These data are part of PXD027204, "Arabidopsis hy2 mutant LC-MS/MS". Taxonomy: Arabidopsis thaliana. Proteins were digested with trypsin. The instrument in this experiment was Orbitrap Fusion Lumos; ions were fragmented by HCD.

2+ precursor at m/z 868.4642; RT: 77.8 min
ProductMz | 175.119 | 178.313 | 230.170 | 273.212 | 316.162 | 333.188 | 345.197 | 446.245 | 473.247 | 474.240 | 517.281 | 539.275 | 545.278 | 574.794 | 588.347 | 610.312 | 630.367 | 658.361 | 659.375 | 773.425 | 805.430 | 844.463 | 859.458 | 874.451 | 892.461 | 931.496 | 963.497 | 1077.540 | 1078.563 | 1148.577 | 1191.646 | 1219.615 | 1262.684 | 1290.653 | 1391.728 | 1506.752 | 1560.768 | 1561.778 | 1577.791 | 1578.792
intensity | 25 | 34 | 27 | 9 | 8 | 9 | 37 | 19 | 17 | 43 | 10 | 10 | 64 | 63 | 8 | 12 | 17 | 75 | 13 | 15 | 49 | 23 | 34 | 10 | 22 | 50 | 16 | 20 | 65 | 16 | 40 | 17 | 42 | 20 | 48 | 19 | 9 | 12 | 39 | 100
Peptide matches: {"[TMT6plex]-DEALFSANAAALASR": "99%"}
Modifications: a TMT 6/10/11-plex tag on the N-terminus
Molecular formula: C72[13C]4H123N20[15N]O25
Calculated mass: 1734.9104 Da
Bond coverage: 13 of 14
Order not fixed by the main ion series: A13-S14
Annotation:
m/z 175.119: y1
m/z 230.170: cleaved tag
m/z 316.162: y3-NH3
m/z 333.188: y3
m/z 345.197: b1
m/z 446.245: a2
m/z 474.240: b2
m/z 517.281: a3
m/z 545.278: b3
m/z 588.347: y6
m/z 630.367: a4
m/z 658.361: b4
m/z 773.425: y8
m/z 805.430: b5
m/z 844.463: y9
m/z 859.458: precursor-H2O++
m/z 874.451: b6-H2O
m/z 892.461: b6
m/z 931.496: y10
m/z 963.497: b7
m/z 1077.540: b8
m/z 1078.563: y11
m/z 1148.577: b9
m/z 1191.646: y12
m/z 1219.615: b10
m/z 1262.684: y13
m/z 1290.653: b11
m/z 1391.728: y14